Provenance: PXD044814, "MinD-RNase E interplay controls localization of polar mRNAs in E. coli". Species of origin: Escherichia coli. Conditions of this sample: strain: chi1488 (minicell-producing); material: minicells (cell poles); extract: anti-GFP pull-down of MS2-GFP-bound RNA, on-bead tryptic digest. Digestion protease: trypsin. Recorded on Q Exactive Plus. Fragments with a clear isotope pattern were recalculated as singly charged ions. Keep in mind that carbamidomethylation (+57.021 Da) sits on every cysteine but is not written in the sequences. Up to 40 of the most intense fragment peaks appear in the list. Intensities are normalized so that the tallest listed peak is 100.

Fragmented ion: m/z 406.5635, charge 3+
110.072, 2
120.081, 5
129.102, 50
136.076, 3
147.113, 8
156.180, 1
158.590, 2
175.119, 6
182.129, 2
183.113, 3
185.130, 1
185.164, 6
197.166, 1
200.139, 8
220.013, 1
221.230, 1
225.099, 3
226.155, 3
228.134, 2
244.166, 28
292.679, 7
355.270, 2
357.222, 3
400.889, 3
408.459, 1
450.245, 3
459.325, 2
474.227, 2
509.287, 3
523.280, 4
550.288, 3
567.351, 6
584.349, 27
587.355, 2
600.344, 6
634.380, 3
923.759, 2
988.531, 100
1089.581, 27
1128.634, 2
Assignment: KTPGRLDFQR
Assignment confidence: probable
Lower-ranked matches: -
PTMs: none | Molecular formula: C53H88N18O15 | Error: +0.8 ppm | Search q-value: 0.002 | Source protein: Molybdopterin molybdenumtransferase (moeA, P12281) | Protein's organism: Escherichia coli | Measured neutral mass: 1216.669 Da
Interpreted peaks: 120.081: F immonium; 175.119: y1; 400.889: p-NH3(3+); 450.245: y3; 988.531: y8; 1089.581: y9